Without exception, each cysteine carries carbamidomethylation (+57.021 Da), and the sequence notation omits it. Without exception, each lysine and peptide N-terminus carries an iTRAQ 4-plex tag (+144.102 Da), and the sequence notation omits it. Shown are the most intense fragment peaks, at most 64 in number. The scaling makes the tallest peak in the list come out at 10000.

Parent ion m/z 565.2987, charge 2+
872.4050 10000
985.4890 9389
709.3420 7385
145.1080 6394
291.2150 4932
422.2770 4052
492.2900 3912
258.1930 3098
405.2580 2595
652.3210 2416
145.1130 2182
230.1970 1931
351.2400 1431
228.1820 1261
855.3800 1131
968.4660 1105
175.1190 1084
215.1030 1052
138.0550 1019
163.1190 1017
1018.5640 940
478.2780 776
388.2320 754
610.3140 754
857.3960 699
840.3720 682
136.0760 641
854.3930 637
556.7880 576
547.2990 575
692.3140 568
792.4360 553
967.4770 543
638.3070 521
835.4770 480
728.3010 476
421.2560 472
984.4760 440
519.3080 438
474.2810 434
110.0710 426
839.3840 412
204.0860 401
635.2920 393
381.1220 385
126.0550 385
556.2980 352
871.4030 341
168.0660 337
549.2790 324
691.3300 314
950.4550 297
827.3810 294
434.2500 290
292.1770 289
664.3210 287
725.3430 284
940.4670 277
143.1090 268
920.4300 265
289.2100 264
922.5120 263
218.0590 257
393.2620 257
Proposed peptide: LYGCSNK - near certain, 99%
Modifications: only the fixed ones | Precursor error: -1.1 ppm | Matched intensity: 60% | Cleavages seen: 6 of 6 | Organism: Mus musculus | Measured neutral mass: 1128.583 Da
Matched peaks:
| m/z | ion |
|---|---|
| 136.0760 | immonium Y |
| 145.1080 | whole tag |
| 218.0590 | internal-GC |
| 230.1970 | a_1 |
| 258.1930 | b_1 |
| 291.2150 | y_1 |
| 381.1220 | internal-YGC |
| 388.2320 | y_2-NH3 |
| 393.2620 | a_2 |
| 405.2580 | y_2 |
| 421.2560 | b_2 |
| 474.2810 | y_3-H2O |
| 478.2780 | b_3 |
| 492.2900 | y_3 |
| 556.2980 | p-H2O²⁺ |
| 556.7880 | p-NH3²⁺ |
| 610.3140 | a_4 |
| 635.2920 | y_4-NH3 |
| 638.3070 | b_4 |
| 652.3210 | y_4 |
| 691.3300 | y_5-H2O |
| 692.3140 | y_5-NH3 |
| 709.3420 | y_5 |
| 725.3430 | b_5 |
| 839.3840 | b_6 |
| 854.3930 | y_6-H2O |
| 855.3800 | y_6-NH3 |
| 872.4050 | y_6 |

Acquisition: The sample was obtained from Mus musculus. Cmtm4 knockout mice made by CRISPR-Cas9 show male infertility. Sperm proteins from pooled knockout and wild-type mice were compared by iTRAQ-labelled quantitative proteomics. The sample: material: sperm; itraq mix: Cmtm4 knockout and wild type. Digestion was done with trypsin. Acquisition was done on Q Exactive.